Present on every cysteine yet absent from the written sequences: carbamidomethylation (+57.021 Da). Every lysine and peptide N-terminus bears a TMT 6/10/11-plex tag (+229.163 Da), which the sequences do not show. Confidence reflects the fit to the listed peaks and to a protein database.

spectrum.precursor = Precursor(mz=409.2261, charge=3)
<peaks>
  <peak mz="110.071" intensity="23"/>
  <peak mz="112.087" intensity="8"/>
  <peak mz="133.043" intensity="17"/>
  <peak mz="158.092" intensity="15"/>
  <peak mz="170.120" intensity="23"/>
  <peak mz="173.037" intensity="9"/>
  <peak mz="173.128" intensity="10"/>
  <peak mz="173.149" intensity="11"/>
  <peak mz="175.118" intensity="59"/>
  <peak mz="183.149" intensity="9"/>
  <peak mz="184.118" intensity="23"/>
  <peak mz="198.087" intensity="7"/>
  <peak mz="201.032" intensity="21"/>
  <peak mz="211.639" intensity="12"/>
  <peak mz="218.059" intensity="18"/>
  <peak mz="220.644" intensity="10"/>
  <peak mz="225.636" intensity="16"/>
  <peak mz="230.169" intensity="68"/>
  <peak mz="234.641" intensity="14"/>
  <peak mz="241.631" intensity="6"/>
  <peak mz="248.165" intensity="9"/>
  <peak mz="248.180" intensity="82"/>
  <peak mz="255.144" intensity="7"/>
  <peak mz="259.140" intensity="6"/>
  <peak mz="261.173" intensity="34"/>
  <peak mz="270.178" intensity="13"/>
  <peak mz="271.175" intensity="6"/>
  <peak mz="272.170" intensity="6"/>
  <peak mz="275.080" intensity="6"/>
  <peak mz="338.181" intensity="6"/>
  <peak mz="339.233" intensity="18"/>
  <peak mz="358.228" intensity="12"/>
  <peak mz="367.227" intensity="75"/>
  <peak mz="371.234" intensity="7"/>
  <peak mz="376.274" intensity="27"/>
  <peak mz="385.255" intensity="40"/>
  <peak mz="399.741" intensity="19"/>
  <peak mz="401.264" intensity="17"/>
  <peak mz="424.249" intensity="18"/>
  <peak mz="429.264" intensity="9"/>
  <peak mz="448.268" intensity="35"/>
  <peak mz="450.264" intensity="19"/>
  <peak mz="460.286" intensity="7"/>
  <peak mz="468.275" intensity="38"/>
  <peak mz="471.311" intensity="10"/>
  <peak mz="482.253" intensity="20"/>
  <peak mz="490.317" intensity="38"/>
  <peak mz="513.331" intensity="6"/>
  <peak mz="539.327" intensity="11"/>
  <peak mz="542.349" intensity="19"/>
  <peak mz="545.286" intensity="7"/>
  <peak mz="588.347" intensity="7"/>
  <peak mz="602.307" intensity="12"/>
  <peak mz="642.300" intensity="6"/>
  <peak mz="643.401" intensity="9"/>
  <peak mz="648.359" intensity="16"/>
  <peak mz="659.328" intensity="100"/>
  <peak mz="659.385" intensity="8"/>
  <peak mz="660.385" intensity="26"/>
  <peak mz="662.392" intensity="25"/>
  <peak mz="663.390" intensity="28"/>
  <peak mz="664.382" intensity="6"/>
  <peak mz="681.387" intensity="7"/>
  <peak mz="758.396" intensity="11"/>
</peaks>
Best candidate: HTVGGCPLR
ID confidence: confident, 99%
Calculated mass: 1224.6600 Da; Error: -2.9 ppm; Matched intensity: 48%; Cleavages seen: 7 of 8; Source protein: Fumarylacetoacetase (CTHT_0044780, G0S971); Protein's organism: Chaetomium thermophilum; Neutral mass: 1224.656 Da; Peptide ends: one end was not made by the enzyme; Residues the ladder does not order: P7-L8
Peaks accounted for: 110.07: immonium H | 112.09: immonium R-17 | 133.04: immonium C(cam) | 158.09: y_1-17 | 175.12: y_1 | 184.12: b_1^2 | 218.06: int GC | 225.64: b_2-18^2 | 230.17: intact tag | 234.64: b_2^2 | 271.18: y_2-17 | 275.08: int GGC | 339.23: a_1 | 367.23: b_1 | 385.26: y_3 | 450.26: b_2-18 | 468.28: b_2 | 545.29: y_4 | 602.31: y_5 | 642.30: y_6-17 | 659.33: y_6 | 681.39: b_5 | 758.40: y_7

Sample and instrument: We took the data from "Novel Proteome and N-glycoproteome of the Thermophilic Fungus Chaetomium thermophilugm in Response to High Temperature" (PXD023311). The sample originates from Thermochaetoides thermophila. Conditions of this sample: strain: CGMCC 3.17990; material: mycelium; medium: CCM medium; time: 3 days growth; temperature: 30, 50 and 55 °C mixed in one TMT set; fraction: 14. The digest was prepared with trypsin. The peptide ions were fragmented by HCD; the mass spectrometer was Q Exactive Plus.